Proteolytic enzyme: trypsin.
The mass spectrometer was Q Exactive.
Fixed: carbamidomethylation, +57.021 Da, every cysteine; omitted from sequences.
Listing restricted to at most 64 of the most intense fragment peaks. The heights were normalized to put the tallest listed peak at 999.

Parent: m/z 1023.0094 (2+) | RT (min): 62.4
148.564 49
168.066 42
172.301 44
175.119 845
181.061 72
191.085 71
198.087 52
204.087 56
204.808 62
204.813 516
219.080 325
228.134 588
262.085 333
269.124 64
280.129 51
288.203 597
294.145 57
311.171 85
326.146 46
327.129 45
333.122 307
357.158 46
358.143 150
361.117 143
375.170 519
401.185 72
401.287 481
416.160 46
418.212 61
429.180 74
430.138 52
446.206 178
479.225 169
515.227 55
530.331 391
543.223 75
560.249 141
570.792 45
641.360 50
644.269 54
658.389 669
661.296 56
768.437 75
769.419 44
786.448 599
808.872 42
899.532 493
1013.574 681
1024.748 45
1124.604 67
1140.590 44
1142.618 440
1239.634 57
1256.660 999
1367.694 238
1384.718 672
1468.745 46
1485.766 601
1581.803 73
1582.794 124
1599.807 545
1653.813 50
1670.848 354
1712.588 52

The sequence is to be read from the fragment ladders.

The precursor sits at m/z 1023.0094 with charge 2+, so the neutral mass is 2044.004 Da.

y-ion ladder, read starting at the C-terminus, from H2O plus a proton (19.018):
y1 175.119: +156.101 = R
y2 288.203: +113.084 = L/I
y3 401.287: +113.084 = L/I
y4 530.331: +129.044 = E
y5 658.389: +128.058 = Q
y6 786.448: +128.059 = Q
y7 899.532: +113.084 = L/I
y8 1013.574: +114.042 = N
y9 1142.618: +129.044 = E
y10 1256.660: +114.042 = N
y11 1384.718: +128.058 = Q
y12 1485.766: +101.048 = T
y13 1599.807: +114.041 = N
y14 1670.848: +71.041 = A
MH+ exceeds the last y ion by 374.16, corresponding to a gap that this step does not resolve

We read the b series from the N-terminus, starting from a proton (1.007):
b2 228.134: +227.127 = a gap, perhaps A + R, or L/I + N, or Q + V
b3 375.170: +147.036 = M(+15.99)
b4 446.206: +71.036 = A
b5 560.249: +114.043 = N
b6 661.296: +101.047 = T

Combined: {227.127}M[Oxidation]ANTQNENLQQELLR. These steps give only the mass of each gap. Each L may be isoleucine.

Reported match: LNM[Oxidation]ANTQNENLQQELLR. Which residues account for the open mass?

Gap 227.127 -> LN (227.127)
The peptide's calculated mass is 2044.001 Da.

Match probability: 99%
Fragment ions:
175.119 → y1
288.203 → y2
401.287 → y3
530.331 → y4
658.389 → y5
786.448 → y6
899.532 → y7
1013.574 → y8
1142.618 → y9
1256.660 → y10
1384.718 → y11
1485.766 → y12
1599.807 → y13
1670.848 → y14
228.134 → b2
375.170 → b3
446.206 → b4
560.249 → b5
661.296 → b6
641.360 → y5-NH3
768.437 → y6-H2O
769.419 → y6-NH3
1124.604 → y9-H2O
1239.634 → y10-NH3
1367.694 → y11-NH3
1468.745 → y12-NH3
1581.803 → y13-H2O
1582.794 → y13-NH3
1653.813 → y14-NH3
311.171 → b3-CH4SO
357.158 → b3-H2O
358.143 → b3-NH3
429.180 → b4-NH3
543.223 → b5-NH3
644.269 → b6-NH3
418.212 → a4
191.085 → int. M[Oxidation]A-CO
219.080 → int. M[Oxidation]A
262.085 → int. NM[Oxidation]
333.122 → int. NM[Oxidation]A